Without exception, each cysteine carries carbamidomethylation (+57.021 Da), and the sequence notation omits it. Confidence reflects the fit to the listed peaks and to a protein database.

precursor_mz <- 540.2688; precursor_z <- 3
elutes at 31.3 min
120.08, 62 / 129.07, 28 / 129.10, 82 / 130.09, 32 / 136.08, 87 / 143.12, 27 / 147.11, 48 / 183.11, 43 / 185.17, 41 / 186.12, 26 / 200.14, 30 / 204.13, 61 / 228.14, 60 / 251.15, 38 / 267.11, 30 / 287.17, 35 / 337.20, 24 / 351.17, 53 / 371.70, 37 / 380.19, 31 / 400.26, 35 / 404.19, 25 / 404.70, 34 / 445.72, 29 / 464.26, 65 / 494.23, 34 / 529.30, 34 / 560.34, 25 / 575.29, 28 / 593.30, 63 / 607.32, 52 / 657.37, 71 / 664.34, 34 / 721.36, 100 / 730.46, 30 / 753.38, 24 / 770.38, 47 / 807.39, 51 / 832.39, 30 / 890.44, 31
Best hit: LNIHEYQGAELM(ox)GK 99%
Modified residues: oxidation on M12
Calculated monoisotopic mass: 1617.7821 Da
Intensity explained: 66%
Bond coverage: 10 of 13
Residues the ladder does not order: L1-N2, I3-E5
Fragment ions:
m/z 129.07: internal GA
m/z 129.10: y1-H2O
m/z 130.09: y1-NH3
m/z 136.08: imm. Y
m/z 147.11: y1
m/z 186.12: y2-H2O
m/z 200.14: a2
m/z 204.13: y2
m/z 228.14: b2
m/z 251.15: internal IH
m/z 267.11: internal HE
m/z 287.17: y3-CH4SO
m/z 351.17: y3
m/z 380.19: internal IHE
m/z 464.26: y4
m/z 494.23: internal NIHE
m/z 529.30: y5-CH4SO
m/z 575.29: y5-H2O
m/z 593.30: y5
m/z 607.32: b5
m/z 664.34: y6
m/z 721.36: y7
m/z 770.38: b6
m/z 832.39: y8-NH3

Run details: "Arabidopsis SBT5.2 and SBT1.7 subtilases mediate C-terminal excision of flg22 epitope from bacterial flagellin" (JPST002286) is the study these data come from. The sample: organism: Arabidopsis thaliana; strain: Columbia; material: submerged culture medium; genotype: wild type; medium: B5 liquid medium with 1% sucrose; extract: Lys-C/trypsin digest. The proteins had been digested by trypsin. Peptides were fragmented with HCD and the spectra were recorded on Q Exactive.